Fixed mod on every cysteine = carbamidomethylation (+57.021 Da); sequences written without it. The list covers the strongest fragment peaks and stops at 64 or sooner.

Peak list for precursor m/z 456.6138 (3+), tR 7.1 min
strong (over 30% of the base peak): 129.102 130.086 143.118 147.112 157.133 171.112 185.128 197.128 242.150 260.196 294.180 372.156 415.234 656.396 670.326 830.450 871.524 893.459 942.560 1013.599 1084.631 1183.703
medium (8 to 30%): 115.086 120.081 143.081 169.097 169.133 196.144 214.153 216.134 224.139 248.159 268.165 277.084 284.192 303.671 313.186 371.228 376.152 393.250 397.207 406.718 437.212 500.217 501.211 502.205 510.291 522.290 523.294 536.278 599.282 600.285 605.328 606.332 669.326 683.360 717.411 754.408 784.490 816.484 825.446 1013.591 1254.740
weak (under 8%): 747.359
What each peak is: y1-H2O (129.102); y1-NH3 (130.086); y1 (147.112); a2 (157.133); b2 (185.128); int AVA (242.150); y2 (260.196); int PAV (268.165); int SKP (313.186); y3-H2O (371.228); int PAVE (397.207); int PAVEI (510.291); y6 (656.396); y7 (784.490); y8 (871.524); y9 (942.560); y10 (1013.599); y11 (1084.631); y12 (1183.703); y13 (1254.740)
Sequence: IAVAAASKPAVEIK
Confidence: firm
Competing matches: none close
Mass error: +0.9 ppm
Matched intensity: 47%
Backbone bonds with an ion: 10 of 13
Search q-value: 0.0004
Order not shown by the fragments: P9-E12

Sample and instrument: Protease: trypsin. MS used: Orbitrap Fusion Lumos.